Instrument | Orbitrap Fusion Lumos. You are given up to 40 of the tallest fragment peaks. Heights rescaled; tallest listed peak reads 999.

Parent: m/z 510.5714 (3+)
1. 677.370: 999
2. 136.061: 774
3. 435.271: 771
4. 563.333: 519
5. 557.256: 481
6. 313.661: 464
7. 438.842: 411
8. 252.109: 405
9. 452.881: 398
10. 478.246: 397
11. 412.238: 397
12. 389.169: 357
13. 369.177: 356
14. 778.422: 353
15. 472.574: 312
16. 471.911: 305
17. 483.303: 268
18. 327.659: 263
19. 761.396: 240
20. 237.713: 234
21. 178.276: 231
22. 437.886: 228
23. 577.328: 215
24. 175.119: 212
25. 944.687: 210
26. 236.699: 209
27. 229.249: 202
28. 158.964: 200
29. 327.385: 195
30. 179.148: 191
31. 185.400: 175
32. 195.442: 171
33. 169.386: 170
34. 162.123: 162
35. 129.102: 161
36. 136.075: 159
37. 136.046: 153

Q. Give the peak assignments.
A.
* 175.119 = y1
* 435.271 = y3
* 563.333 = y4
* 677.370 = y5
* 778.422 = y6
* 252.109 = b2
* 389.169 = b3
* 761.396 = y6-17
* 557.256 = b5-98
* 327.659 = b6-98^2

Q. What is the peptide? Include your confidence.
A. NHHVS(ph)PTNQFLR (confidence 99%)

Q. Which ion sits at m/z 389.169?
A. The ion b3 accounts for m/z 389.169: the first 3 residues (NHH), charge 1+.

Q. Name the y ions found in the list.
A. y1, y3, y4, y5 and y6.

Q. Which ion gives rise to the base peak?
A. m/z 677.370 is y5: the last 5 residues (NQFLR), charge 1+.